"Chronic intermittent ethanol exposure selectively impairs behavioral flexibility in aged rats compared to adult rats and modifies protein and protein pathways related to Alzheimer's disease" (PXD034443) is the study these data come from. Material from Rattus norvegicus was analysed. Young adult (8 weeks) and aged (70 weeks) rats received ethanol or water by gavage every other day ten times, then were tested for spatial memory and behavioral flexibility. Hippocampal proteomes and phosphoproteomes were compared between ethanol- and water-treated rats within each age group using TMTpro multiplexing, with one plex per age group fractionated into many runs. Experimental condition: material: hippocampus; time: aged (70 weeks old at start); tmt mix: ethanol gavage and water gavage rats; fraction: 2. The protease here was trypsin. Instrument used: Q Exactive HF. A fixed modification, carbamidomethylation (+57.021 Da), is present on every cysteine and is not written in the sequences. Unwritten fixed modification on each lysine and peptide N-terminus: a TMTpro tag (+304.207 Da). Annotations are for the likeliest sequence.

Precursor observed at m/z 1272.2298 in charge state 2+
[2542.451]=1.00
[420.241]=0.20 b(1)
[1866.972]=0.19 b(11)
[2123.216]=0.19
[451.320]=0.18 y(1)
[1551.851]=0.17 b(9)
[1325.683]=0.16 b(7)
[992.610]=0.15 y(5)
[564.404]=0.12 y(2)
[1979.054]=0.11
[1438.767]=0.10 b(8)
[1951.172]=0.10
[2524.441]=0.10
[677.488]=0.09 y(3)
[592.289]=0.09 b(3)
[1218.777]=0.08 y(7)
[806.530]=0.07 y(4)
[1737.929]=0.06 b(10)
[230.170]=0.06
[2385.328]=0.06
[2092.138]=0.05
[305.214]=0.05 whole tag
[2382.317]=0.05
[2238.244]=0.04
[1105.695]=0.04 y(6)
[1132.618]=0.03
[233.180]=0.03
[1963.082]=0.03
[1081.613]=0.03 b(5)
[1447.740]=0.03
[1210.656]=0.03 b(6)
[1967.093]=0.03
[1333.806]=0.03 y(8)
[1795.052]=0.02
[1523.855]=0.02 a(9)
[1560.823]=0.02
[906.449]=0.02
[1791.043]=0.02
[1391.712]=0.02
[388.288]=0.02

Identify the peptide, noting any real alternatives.
N(+0.98)GDGKEDLIWEILK, probability 99%

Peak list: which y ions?
y1, y2, y3, y4, y5, y6, y7 and y8.

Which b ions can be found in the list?
b1, b3, b5, b6, b7, b8, b9, b10 and b11.

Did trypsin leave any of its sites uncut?
1 missed, following K5.

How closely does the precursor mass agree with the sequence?
m/z calculated: 1272.2305. Resulting error: -0.5 ppm.